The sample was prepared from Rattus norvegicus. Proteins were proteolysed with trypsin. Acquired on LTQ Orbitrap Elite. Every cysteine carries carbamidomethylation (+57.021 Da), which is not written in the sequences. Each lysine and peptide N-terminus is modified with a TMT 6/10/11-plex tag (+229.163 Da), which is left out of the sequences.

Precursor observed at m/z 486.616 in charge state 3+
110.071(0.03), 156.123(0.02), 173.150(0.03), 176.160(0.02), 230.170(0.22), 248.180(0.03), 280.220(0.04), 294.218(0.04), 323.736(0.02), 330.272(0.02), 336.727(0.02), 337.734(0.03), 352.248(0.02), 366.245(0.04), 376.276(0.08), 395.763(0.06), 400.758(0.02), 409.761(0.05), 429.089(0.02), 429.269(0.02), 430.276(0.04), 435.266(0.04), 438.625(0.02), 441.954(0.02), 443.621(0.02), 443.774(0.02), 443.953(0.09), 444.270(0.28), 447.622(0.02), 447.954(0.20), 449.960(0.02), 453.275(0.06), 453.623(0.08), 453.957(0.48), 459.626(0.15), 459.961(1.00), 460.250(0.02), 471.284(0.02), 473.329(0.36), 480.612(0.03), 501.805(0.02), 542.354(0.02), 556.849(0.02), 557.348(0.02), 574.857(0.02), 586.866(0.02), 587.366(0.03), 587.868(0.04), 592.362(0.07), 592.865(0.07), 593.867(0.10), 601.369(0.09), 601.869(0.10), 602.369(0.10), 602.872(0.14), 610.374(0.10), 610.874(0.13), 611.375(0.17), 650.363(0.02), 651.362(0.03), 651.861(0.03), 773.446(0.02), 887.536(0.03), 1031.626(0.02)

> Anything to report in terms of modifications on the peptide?
Yes, it is modified: phosphorylation on S5.

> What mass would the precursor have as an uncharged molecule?
Subtract 1.00728 from the m/z and multiply the result by 3: 1456.826 Da.

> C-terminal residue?
Lysine (K).

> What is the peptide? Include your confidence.
1. KSGSS(+79.97)PK [probable, 90%]
2. KSGS(+79.97)SPK [outside chance, 5%]
The site of the modification is ambiguous.

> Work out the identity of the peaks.
y1 at 376.276 | y2 at 473.329 | b1 2+ at 294.218 | b2 2+ at 337.734 | b3 2+ at 366.245 | b4 2+ at 409.761 | y3-H3PO4 at 542.354 | b4-H2O 2+ at 400.758 | b5-H3PO4 at 887.536 | b5-H3PO4 2+ at 444.270 | precursor-H3PO4 3+ at 453.957 | precursor-H2O 3+ at 480.612 | intact tag at 230.170

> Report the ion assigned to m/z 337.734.
mz=337.734; ion=b2 2+; description=the first 2 residues (KS), charge 2+

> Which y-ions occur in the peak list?
y1 and y2.